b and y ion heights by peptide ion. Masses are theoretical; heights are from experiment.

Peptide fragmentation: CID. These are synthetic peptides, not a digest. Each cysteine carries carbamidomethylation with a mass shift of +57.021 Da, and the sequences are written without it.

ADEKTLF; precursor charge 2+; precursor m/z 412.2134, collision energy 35
658.34; 1.00 [b6]
637.36; 0.98 [y5]
166.09; 0.81 [y1]
187.07; 0.47 [b2]
279.17; 0.26 [y2]
316.11; 0.19 [b3]
508.31; 0.17 [y4]
545.26; 0.16 [b5]
380.22; 0.15 [y3]
752.38; 0.12 [y6]
329.67; 0.09 [b6^2]
444.21; 0.06 [b4]
376.69; 0.05 [y6^2]
319.18; 0.03 [y5^2]
222.61; 0.02 [b4^2]

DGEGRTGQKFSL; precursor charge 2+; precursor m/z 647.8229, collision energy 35
590.31; 1.00 [y11^2]
538.76; 0.63 [b10^2]
582.28; 0.60 [b11^2]
929.44; 0.23 [b9]
801.35; 0.21 [b8]
497.28; 0.19 [y9^2]
616.27; 0.12 [b6]
515.22; 0.08 [b5]
494.30; 0.06 [y4]
780.43; 0.04 [y7]
366.20; 0.03 [y3]
465.23; 0.03 [b9^2]
561.80; 0.03 [y10^2]
673.29; 0.03 [b7]
679.38; 0.03 [y6]
219.13; 0.02 [y2]
622.36; 0.02 [y5]
993.55; 0.02 [y9]
1076.51; 0.02 [b10]
302.10; 0.01 [b3]
468.77; 0.01 [y8^2]

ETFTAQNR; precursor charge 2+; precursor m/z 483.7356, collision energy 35
417.22; 1.00 [y3]
589.31; 0.60 [y5]
289.16; 0.50 [y2]
488.26; 0.40 [y4]
368.69; 0.39 [y6^2]
736.37; 0.29 [y6]
231.10; 0.07 [b2]
175.12; 0.05 [y1]
550.25; 0.04 [b5]
295.16; 0.03 [y5^2]
378.17; 0.02 [b3]
419.21; 0.02 [y7^2]
678.31; 0.02 [b6]